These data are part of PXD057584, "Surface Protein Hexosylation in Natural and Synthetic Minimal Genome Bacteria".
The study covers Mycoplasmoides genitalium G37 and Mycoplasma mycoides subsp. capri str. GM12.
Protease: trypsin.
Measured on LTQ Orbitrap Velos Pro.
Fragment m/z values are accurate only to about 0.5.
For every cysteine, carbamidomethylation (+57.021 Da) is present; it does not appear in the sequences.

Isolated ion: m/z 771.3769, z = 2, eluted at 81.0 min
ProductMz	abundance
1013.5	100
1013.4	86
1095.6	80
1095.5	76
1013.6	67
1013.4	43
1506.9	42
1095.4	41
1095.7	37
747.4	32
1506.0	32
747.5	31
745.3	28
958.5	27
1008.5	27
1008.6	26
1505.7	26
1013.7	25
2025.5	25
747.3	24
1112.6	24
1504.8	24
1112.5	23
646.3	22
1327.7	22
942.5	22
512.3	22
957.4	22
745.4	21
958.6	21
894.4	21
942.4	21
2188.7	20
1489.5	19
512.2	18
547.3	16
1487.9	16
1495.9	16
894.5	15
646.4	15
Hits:
  EGFISNFTVEGDVK - probable, 90%
PTMs: none | Formula: C69H104N16O24 | Monoisotopic mass: 1540.7409 Da | Bond coverage: 6 of 13 | From protein: Small ribosomal subunit protein uS8 (rpsH, Q6MSN9) | Protein positions: 42-55 | Neutral mass: 1540.739 Da | Peptide ends: one end was not made by the enzyme
Peak labels: [(547.3, "y5"), (646.3, "y6 +V"), (747.4, "y7 +T"), (894.4, "y8 +F"), (1008.5, "y9 +N"), (1095.6, "y10 +S")]